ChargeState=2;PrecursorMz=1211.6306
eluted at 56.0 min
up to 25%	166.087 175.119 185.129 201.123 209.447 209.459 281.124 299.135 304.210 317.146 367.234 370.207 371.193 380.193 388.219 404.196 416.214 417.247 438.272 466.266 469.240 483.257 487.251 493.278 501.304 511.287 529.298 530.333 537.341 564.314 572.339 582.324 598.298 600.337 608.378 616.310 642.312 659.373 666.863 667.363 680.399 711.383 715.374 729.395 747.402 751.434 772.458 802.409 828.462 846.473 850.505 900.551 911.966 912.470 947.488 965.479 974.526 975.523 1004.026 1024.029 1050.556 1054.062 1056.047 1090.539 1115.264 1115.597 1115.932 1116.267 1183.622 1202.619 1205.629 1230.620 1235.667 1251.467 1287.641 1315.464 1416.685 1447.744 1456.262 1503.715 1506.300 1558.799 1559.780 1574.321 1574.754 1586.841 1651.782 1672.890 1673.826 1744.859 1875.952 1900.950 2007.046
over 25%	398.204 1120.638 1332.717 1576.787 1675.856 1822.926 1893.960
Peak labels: 1332.72 -> y11, 1576.79 -> y13, 1893.96 -> y16, 1675.86 -> y14, 1120.64 -> y9, 1822.93 -> y15, 398.20 -> b5-H2O, 1447.74 -> y12, 416.21 -> b5, 2007.05 -> y17, 299.14 -> b4-H2O, 582.32 -> b7-H2O, 511.29 -> b6-H2O, 175.12 -> y1, 729.40 -> b8-H2O, 600.34 -> b7, 947.49 -> y16^2, 659.37 -> y5, 912.47 -> y15^2 13C, 747.40 -> b8, 388.22 -> a5, 529.30 -> b6, 1004.03 -> y17^2, 530.33 -> y4, 911.97 -> y15^2, 317.15 -> b4, 828.46 -> b9-H2O, 772.46 -> y6, 900.55 -> y7, 1090.54 -> b11, 846.47 -> b9, 201.12 -> int. TV, 667.36 -> y11^2 13C, 501.30 -> a6, 417.25 -> y3, 975.52 -> b10, 666.86 -> y11^2, 715.37 -> y12-H2O^2, 572.34 -> a7, 185.13 -> int. IA, 1235.67 -> y10, 1875.95 -> y16-H2O, 1202.62 -> parent-H2O^2
Assignment: GGTTVIAFVEDPDGYKIELIER (99%)
Mass error: +1.6 ppm; Observed mass: 2421.247 Da; Order not fixed by the main ion series: G1-T4, G14-Y15, I20-E21

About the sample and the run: Taxonomy: Cupriavidus necator H16. Experimental condition: strain: H16 (DSM 428); genome: GCA_000009285.2; material: whole cells; setting: chemostat steady state; medium: minimal medium, ammonium limitation (fructose carbon source); dilution rate: 0.20 per hour. The digestion used trypsin. The instrument in this experiment was Q Exactive HF; ions were fragmented by HCD.